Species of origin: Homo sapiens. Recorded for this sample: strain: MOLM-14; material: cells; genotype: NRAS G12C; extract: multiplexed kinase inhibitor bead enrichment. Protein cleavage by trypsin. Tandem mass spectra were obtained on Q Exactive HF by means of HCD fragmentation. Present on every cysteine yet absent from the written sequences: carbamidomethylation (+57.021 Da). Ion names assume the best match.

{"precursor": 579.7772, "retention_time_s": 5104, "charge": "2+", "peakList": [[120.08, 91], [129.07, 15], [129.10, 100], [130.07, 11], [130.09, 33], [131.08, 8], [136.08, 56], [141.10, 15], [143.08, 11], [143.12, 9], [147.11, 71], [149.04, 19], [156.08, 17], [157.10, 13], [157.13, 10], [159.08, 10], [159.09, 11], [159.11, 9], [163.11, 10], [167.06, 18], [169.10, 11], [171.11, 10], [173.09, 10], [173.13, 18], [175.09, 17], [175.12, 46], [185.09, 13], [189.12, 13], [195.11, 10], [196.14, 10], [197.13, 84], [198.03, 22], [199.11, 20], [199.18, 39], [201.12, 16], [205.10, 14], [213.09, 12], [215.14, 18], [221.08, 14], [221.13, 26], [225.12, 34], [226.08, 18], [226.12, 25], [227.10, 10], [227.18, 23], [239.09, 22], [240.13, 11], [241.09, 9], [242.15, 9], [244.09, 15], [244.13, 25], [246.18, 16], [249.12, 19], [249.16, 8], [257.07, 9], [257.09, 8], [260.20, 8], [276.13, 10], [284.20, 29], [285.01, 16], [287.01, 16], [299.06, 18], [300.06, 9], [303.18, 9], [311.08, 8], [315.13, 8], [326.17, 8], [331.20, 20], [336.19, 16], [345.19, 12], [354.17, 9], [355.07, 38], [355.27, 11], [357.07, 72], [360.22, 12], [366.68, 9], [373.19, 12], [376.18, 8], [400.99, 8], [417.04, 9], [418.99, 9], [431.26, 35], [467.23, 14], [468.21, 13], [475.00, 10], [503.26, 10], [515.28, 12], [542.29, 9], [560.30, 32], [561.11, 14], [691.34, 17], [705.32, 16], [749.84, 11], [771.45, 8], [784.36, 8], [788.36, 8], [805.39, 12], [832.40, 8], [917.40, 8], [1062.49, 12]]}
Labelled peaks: y1 +K (147.11); y2 +V (246.18); y3 +N (360.22); y4 +A (431.26); y5 +E (560.30); y6 +M (691.34); y7 +N (805.39); b2 +[-17.0265]-QL (225.12); b3 +E (354.17); b4 +N (468.21); y1-H2O (129.10); y1-NH3 (130.09); y5-H2O (542.29); y7-NH3 (788.36); y8-NH3 (917.40); a2 (197.13); a3 (326.17); EAN internal (315.13)
Likeliest peptide: [-17.0265]-QLENMEANVK (firm, 99%)
PTMs: cyclisation to pyroglutamate on the N-terminus
Chemical formula: C48H79N13O18S
Bonds covered: 8 of 9
Source protein: Cyclin-T1 (CCNT1, O60563)
Residues: 406-415
Organism: Homo sapiens
Order not fixed by the main ion series: Q1-L2